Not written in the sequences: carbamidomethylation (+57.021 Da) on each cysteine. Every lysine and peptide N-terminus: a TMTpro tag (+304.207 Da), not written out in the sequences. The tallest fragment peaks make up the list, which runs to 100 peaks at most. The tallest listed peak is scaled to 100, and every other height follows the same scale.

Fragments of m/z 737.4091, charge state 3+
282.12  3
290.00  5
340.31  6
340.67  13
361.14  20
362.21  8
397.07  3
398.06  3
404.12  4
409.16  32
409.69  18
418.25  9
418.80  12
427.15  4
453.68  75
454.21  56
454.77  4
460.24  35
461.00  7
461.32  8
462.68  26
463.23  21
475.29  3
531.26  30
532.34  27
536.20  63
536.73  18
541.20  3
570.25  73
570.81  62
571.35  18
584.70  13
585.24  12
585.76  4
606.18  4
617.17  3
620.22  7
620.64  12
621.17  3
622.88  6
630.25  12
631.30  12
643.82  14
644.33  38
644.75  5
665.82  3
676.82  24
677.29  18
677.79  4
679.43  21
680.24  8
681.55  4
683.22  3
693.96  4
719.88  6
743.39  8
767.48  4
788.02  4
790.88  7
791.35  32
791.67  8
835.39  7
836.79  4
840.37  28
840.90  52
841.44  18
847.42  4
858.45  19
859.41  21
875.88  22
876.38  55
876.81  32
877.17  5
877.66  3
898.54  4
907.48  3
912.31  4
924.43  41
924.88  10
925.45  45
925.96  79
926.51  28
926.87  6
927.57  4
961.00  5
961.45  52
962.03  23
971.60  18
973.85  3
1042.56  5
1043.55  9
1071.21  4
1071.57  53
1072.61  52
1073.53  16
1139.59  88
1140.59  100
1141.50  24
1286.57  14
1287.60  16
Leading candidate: VAGFSSAFPALDIVAVADR
Assignment confidence: confident
PTMs: only the fixed ones
Molecular formula: C95[13C]7H161N23[15N]2O29
Theoretical neutral mass: 2209.2068 Da
Explained intensity: 42%
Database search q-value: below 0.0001
Protein match: NAD-specific glutamate dehydrogenase, large form (KY5_3163c, A0A291Q8Z4)
Species: Streptomyces formicae
Order not shown by the fragments: V1-A2, G3-A7, D18-R19
Peak labels: 361.14 [y3], 460.24 [y4], 475.29 [b2], 531.26 [y5], 570.25 [y11^2], 584.70 [b9^2], 620.64 [b10^2], 630.25 [y6], 644.33 [y12^2], 676.82 [b11^2], 679.43 [b4 or y13^2], 743.39 [y7], 791.35 [b13^2], 840.90 [b14^2], 858.45 [y8], 859.41 [y17-H2O^2], 876.38 [b15^2], 924.43 [b7], 925.96 [b16^2], 961.45 [b17^2], 971.60 [y9], 1042.56 [y10], 1043.55 [a8], 1071.57 [b8], 1139.59 [y11], 1286.57 [y12]

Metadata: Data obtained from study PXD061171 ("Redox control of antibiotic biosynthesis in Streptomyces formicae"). Sample organism: Streptomyces formicae. Biomass from SFM agar (5 days, cellophane) lysed in SDS, chloroform/methanol precipitation, trypsin digestion in SDC, TMT16plex labelling, pooled, high-pH reversed-phase fractionation, LC-MS/MS on Orbitrap Eclipse. Conditions of this sample: material: whole-cell biomass; medium: SFM agar; time: 5 days growth. Proteolysis: trypsin. Acquisition: CID on Orbitrap Eclipse. Expect fragment mass errors of up to 0.5 m/z.